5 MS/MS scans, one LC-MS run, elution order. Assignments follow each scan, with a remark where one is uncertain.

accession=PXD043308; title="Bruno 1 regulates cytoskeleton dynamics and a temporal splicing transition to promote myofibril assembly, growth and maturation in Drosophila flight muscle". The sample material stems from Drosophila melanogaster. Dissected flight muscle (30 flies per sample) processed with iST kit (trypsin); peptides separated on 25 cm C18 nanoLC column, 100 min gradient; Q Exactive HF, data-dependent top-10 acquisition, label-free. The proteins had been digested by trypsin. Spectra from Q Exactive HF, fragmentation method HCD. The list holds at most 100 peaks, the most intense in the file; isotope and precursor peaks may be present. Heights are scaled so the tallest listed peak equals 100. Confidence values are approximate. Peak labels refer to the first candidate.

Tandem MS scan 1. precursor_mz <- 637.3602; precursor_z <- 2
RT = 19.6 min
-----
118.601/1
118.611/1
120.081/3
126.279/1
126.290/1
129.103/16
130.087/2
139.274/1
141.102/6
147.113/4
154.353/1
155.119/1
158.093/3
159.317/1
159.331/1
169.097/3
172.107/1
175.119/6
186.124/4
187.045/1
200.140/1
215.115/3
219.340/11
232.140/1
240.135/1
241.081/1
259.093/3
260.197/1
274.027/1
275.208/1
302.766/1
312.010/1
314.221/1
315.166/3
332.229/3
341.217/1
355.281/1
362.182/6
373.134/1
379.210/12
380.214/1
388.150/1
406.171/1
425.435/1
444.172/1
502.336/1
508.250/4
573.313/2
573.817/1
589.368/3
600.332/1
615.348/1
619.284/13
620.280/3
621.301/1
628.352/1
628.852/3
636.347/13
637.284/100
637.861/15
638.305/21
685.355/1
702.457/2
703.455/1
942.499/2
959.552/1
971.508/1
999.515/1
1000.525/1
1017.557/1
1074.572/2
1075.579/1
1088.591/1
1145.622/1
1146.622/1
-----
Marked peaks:
y1-H2O: 129.103
y1-NH3: 130.087
y1: 147.113
b2: 200.140
y2-H2O: 314.221
b3: 315.166
y2: 332.229
int(DQE): 373.134
int(ADQE): 444.172
y4: 502.336
y10²⁺: 573.313
y10²⁺+i: 573.817
y5: 589.368
p-H2O²⁺: 628.352
p-NH3²⁺: 628.852
b6: 685.355
y6: 702.457
y6+i: 703.455
b9: 942.499
y8: 959.552
y9: 1074.572
y9+i: 1075.579
y10: 1145.622
y10+i: 1146.622
Proposed peptides:
1. KADQEISGLK(cam)K - 0.75

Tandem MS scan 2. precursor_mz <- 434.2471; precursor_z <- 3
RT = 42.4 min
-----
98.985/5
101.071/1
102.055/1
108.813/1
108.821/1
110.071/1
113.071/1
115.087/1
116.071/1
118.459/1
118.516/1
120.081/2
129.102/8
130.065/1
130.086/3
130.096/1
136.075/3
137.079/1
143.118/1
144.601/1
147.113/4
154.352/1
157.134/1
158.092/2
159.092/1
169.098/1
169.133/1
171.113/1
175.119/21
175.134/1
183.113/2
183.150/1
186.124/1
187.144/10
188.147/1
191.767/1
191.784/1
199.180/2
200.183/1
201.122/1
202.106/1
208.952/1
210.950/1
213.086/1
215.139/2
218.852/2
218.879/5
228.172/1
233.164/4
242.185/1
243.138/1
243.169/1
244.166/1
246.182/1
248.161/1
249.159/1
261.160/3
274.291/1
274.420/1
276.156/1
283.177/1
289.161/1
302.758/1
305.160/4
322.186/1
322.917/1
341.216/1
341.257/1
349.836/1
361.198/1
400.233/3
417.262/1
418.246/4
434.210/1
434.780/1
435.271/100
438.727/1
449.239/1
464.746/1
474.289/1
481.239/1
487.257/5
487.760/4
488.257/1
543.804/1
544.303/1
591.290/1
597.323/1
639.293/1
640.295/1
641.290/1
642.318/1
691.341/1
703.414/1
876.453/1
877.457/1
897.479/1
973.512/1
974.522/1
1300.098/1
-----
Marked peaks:
immonium Q: 101.071
immonium E: 102.055
y2-NH3²⁺: 116.071
y1-H2O: 129.102
y1-NH3: 130.086
y1: 147.113
immonium W: 159.092
a2: 187.144
a2+i: 188.147
b2: 215.139
y2: 248.161
y6²⁺: 438.727
y7²⁺: 487.257
y7²⁺+i: 487.760
y7²⁺+2i: 488.257
y8²⁺: 543.804
y8²⁺+i: 544.303
y5: 691.341
y6: 876.453
y7: 973.512
y7+i: 974.522
Proposed peptides:
1. TILPK(cam)EQWTK - 0.75

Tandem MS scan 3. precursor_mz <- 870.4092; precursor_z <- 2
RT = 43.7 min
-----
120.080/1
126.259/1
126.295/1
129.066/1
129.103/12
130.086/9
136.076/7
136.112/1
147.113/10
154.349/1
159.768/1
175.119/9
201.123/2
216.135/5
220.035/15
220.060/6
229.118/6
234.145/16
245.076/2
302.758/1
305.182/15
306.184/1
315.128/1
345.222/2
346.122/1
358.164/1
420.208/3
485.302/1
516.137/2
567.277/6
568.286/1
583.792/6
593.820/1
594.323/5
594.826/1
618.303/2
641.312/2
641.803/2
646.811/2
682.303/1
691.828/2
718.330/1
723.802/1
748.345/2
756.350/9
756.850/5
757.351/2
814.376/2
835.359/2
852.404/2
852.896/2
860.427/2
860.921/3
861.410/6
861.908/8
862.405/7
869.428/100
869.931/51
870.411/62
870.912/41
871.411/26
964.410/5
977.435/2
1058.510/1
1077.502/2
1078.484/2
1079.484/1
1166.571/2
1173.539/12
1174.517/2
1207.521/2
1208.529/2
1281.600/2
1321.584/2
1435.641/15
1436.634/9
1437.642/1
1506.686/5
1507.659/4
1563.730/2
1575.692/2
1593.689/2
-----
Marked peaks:
immonium F: 120.080
y1-H2O: 129.103
y1-NH3: 130.086
y1: 147.113
a2: 201.123
y2-H2O: 216.135
b2: 229.118
y2: 234.145
int(DE): 245.076
y3: 305.182
y3+i: 306.184
int(DET): 346.122
b3: 358.164
y4: 420.208
y5: 567.277
y10²⁺: 583.792
y11²⁺: 641.312
y6: 682.303
y12²⁺: 691.828
b12²⁺: 718.330
y13²⁺: 756.350
y13²⁺+i: 756.850
y13²⁺+2i: 757.351
p-H2O²⁺: 861.410
p-H2O²⁺+i: 861.908
p-H2O²⁺+2i: 862.405
p²⁺: 870.411
p²⁺+i: 870.912
p²⁺+2i: 871.411
b9: 1058.510
y10: 1166.571
b10: 1173.539
y11: 1281.600
b12: 1435.641
b12+i: 1436.634
b12+2i: 1437.642
b13: 1506.686
b14-H2O: 1575.692
b14: 1593.689
Proposed peptides:
1. LDETN(deam)RTLNDFDASK - 0.80
2. LDETNRTLN(deam)DFDASK - 0.15
The doubt is over which residue is modified.

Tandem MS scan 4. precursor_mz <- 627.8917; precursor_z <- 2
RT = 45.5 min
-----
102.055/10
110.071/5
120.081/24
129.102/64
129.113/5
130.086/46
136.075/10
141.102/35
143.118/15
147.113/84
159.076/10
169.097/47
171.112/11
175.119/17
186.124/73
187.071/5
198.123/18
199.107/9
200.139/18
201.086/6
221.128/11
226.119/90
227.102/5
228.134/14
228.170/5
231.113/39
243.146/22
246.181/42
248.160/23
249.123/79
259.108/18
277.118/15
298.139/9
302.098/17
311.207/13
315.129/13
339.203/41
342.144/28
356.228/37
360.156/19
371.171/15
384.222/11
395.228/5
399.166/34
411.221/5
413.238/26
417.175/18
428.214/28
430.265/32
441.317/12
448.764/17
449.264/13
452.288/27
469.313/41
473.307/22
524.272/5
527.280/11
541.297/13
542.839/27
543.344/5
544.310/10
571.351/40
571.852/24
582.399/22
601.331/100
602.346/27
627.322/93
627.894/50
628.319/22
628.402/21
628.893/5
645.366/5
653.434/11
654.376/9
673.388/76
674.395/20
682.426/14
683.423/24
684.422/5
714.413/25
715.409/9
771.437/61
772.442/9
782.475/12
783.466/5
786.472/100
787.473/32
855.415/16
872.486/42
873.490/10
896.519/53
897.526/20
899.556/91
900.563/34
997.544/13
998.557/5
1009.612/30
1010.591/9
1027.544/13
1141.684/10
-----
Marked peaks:
immonium E: 102.055
y1-H2O: 129.102
y1-NH3: 130.086
a2: 143.118
y1: 147.113
b2: 171.112
y2-H2O: 228.170
y2: 246.181
int(AEN): 315.129
b3-NH3: 339.203
b3: 356.228
int(IAEN): 428.214
a4: 441.317
b8²⁺: 448.764
b8²⁺+i: 449.264
b4-NH3: 452.288
b4: 469.313
y4: 473.307
y9²⁺: 542.839
y9²⁺+i: 543.344
y10²⁺: 571.351
y10²⁺+i: 571.852
b5: 582.399
y5: 602.346
p²⁺: 627.894
b6: 653.434
y6: 673.388
y6+i: 674.395
b7: 782.475
y7: 786.472
y7+i: 787.473
b8: 896.519
b8+i: 897.526
y8: 899.556
y8+i: 900.563
b9: 1009.612
y10: 1141.684
Proposed peptides:
1. IGK(cam)LIAENLVK - 0.70

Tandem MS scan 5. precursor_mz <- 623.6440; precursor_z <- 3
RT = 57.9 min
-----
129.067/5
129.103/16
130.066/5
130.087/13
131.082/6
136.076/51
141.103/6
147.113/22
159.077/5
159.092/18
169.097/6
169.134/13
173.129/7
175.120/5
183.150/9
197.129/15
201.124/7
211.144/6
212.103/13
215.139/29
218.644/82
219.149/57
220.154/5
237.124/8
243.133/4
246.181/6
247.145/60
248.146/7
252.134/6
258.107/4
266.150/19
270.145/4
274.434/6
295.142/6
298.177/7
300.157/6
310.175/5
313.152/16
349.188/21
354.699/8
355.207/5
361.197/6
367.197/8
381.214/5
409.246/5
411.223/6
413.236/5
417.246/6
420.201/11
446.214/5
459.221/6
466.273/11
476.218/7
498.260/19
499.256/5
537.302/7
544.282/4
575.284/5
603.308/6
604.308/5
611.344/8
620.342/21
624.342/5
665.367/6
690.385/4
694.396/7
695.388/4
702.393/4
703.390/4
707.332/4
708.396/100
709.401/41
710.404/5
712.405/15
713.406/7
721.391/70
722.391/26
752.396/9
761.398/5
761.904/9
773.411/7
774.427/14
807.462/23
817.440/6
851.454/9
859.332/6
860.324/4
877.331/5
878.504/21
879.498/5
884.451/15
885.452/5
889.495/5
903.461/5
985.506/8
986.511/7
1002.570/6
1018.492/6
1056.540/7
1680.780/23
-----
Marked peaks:
y1-H2O: 129.103
y1-NH3: 130.087
a2: 131.082
immonium Y: 136.076
y1: 147.113
b2: 159.077
int(PLS): 298.177
y2: 310.175
y6²⁺: 354.699
y3: 411.223
y4: 498.260
y5: 611.344
y6-H2O: 690.385
y6: 708.396
y6+i: 709.401
y6+2i: 710.404
y7: 807.462
b8-H2O: 859.332
b8-NH3: 860.324
b8: 877.331
y8: 878.504
Proposed peptides:
1. SAQEC(cam)VDSLAVPLSTYK picked at isotope +1 - 0.99